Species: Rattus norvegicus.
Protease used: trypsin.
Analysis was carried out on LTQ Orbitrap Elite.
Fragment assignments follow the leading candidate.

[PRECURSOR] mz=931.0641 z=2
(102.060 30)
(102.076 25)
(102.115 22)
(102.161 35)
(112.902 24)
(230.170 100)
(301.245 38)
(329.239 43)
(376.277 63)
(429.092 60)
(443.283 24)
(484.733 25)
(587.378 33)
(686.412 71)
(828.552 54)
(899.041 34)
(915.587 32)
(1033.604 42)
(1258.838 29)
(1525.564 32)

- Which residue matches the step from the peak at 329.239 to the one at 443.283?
  Observed 114.044, residue mass 114.043, matched to asparagine (N).

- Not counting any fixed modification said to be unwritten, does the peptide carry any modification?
  Modified: yes (a TMT 6/10/11-plex tag on the N-terminus and a TMT 6/10/11-plex tag on K13).

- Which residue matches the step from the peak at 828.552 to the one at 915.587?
  gap=87.035; residue=serine (S); residue mass=87.032

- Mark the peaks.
  y_1 = 376.277; y_5 = 828.552; y_6 = 915.587; b_1 = 329.239; b_2 = 443.283; b_5 = 686.412; b_8 = 1033.604; a_1 = 301.245

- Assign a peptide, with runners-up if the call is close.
  (+229.16)-VNTAAFLSPLELK(+229.16) (99%)

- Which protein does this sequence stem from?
  CD2-associated protein (Cd2ap, F1LRS8), residues 556 to 568.

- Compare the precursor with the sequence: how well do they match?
  m/z calculated: 931.0636. Resulting error: +0.5 ppm.

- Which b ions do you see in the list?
  b1, b2, b5 and b8.